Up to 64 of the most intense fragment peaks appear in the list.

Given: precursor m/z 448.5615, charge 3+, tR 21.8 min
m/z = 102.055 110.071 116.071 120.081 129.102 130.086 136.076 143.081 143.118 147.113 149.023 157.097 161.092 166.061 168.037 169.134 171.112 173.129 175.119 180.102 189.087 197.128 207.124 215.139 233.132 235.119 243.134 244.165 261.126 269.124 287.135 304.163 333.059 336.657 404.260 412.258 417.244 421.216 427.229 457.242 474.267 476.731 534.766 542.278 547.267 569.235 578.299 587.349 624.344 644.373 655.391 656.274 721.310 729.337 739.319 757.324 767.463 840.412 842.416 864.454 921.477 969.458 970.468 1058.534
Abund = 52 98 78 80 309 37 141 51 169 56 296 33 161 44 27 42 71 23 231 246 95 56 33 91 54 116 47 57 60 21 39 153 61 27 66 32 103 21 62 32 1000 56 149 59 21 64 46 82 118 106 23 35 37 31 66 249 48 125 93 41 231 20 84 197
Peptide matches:
- TSPHGGYGLGLER | 99%
PTMs: none
Calculated monoisotopic mass: 1342.6630 Da
Explained intensity: 57%
Bond coverage: 11 of 12
Organism: Sordaria macrospora
Residues whose order the peaks leave open: T1-S2
Labelled peaks: 175.119: y1 | 304.163: y2 | 417.244: y3 | 474.267: y4 | 587.349: y5 | 644.373: y6 | 864.454: y8 | 921.477: y9 | 1058.534: y10 | 578.299: y11++ | 189.087: b2 | 269.124: b6++ | 757.324: b8 | 287.135: y2-NH3 | 457.242: y4-NH3 | 739.319: b8-H2O | 161.092: a2 | 143.118: int GL-CO | 171.112: int GL | 207.124: int PH-CO | 215.139: int LE-CO | 235.119: int PH | 243.134: int LE | 102.055: immonium E | 110.071: immonium H | 136.076: immonium Y

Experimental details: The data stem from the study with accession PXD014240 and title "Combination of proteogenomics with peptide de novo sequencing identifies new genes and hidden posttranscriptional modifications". The sample comes from Sordaria macrospora. Digest: trypsin.